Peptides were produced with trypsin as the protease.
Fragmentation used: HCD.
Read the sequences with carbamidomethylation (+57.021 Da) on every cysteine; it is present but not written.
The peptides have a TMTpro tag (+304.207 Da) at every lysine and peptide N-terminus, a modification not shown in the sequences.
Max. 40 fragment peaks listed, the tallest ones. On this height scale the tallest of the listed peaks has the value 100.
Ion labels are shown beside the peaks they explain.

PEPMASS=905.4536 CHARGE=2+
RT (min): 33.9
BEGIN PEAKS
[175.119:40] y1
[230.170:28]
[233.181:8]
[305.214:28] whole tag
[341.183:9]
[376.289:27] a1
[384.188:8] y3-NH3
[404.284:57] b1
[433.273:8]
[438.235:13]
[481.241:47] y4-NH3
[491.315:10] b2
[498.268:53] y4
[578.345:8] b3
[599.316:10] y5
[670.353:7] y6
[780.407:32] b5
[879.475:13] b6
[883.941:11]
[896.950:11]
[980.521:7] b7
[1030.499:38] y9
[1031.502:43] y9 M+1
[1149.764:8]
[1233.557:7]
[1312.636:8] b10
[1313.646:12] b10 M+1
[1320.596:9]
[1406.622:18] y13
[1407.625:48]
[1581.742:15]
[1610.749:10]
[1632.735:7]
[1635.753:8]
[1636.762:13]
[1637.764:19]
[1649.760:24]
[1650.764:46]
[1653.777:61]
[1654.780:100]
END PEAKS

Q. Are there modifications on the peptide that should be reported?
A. The answer is no.

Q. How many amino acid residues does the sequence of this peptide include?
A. The peptide is 14 residues long.

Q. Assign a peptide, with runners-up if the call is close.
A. VSSSDVTCATPPER (secure)

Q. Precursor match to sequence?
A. That is an error of +1.5 ppm, since the calculated m/z is 905.4522.

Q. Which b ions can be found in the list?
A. b1, b2, b3, b5, b6, b7 and b10.

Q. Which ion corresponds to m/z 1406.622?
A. m/z 1406.622 is y13: the last 13 residues (SSSDVTCATPPER), charge 1+.